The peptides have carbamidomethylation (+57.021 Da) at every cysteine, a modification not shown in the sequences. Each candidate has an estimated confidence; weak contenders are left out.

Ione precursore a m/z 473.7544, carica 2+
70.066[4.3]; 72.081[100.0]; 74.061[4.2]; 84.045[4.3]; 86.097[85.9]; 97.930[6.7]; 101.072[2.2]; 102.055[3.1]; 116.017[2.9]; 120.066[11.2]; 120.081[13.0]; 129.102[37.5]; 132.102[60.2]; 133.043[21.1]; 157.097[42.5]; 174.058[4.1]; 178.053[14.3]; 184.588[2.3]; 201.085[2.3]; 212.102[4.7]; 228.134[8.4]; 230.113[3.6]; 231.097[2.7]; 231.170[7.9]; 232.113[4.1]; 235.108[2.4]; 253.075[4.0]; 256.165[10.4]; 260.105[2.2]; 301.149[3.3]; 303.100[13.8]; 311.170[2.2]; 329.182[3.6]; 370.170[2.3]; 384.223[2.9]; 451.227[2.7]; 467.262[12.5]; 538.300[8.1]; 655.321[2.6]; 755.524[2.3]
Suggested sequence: (+43.01)-LVQTACVL (prob. 90%)
Elemental formula: C40H71N11O13S
Monoisotopic mass: 945.4954 Da
Precursor error: -1.2 ppm
Intensity explained: 82%
Bonds covered: 5 of 7
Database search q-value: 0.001
Source protein: VWFA domain-containing protein (NEMVEDRAFT_v1g242423, A7S2L7)
Protein positions: 391-398
Precursor neutral mass: 945.494 Da
Stretches of unproven order: T4-C6
Peak assignments: 72.081 V immonium, 86.097 L/I immonium, 132.102 y1, 157.097 b1, 129.102 a1, 133.043 C(cam) immonium, 467.262 b4-H2O, 256.165 b2, 228.134 internal VQ, 538.300 b5-H2O, 231.170 y2, 212.102 internal QT-H2O, 84.045 Q-NH3 immonium, 74.061 T immonium, 232.113 internal CV-CO, 230.113 internal QT, 329.182 internal VQT, 301.149 internal QTA, 384.223 b3, 101.072 Q immonium, 260.105 internal CV, 311.170 internal VQT-H2O

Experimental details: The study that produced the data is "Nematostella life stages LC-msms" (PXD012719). This sample is of Nematostella vectensis origin. Eggs dejellied with cysteine; lysis in 8 M urea/ammonium bicarbonate, DTT/iodoacetamide, trypsin digestion, C18 StageTip desalting; nanoUHPLC 180-min gradient on 50 cm PepMap C18, Q Exactive Plus, data-dependent top-15 HCD. Enzyme used for proteolysis: trypsin. Note that fragments of known charge are reported as if singly charged.